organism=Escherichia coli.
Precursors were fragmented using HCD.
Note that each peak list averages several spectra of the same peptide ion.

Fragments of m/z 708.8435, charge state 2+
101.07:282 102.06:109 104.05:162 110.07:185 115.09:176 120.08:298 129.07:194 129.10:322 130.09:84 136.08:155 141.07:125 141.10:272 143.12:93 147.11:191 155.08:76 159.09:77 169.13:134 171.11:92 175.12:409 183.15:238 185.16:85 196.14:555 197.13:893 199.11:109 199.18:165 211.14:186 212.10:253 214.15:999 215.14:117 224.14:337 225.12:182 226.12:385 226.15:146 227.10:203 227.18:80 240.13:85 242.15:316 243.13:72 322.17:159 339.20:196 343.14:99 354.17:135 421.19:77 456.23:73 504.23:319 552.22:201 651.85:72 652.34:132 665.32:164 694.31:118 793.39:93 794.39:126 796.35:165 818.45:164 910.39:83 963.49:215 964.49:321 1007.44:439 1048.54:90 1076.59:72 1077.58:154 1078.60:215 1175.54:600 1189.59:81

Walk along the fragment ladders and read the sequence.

Precursor record: m/z 708.8435 | charge 2+ | neutral mass 1415.672 Da.

y series read C-terminus first; origin at water plus a proton (19.018):
y1 175.12: +156.10 = R
y3 421.19: +246.07 = a gap that fits D + M (order open)
y4 552.22: +131.03 = M
y5 665.32: +113.10 = L/I
y6 796.35: +131.03 = M
y7 910.39: +114.04 = N
y8 1007.44: +97.05 = P
y10 1175.54: +168.10 = a gap that fits A + P (order open)
From the final y ion to the whole peptide (MH+): 241.14 = a gap that fits L/I + Q (order open)

For the b series, read from the N-terminus and start from a proton (1.007):
b2 242.15: +241.14 = a gap that fits L/I + Q (order open)
b3 339.20: +97.05 = P

Across the two ladders, b 339.20 to the complement of y 1007.44: 71.05 = A

Sequence with mass gaps: [241.14]PAPNMLM[246.07]R. Each L may be isoleucine.

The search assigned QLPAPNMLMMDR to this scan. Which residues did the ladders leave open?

241.14 Da is QL, whose residues add up to 241.143.
246.07 Da is MD, whose residues add up to 246.067.
The peptide's calculated mass is 1415.672 Da.

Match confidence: 99%
Peak identities:
- a1, 101.07
- M immonium, 104.05
- y1, 175.12
- a2, 214.15
- b2-H2O, 224.14
- b2-NH3, 225.12
- b2, 242.15
- b3-NH3, 322.17
- b3, 339.20
- int PNM, 343.14
- y3, 421.19
- int PNML, 456.23
- y8++, 504.23
- y4, 552.22
- y5, 665.32
- y6, 796.35
- y7, 910.39
- y8, 1007.44
- y10, 1175.54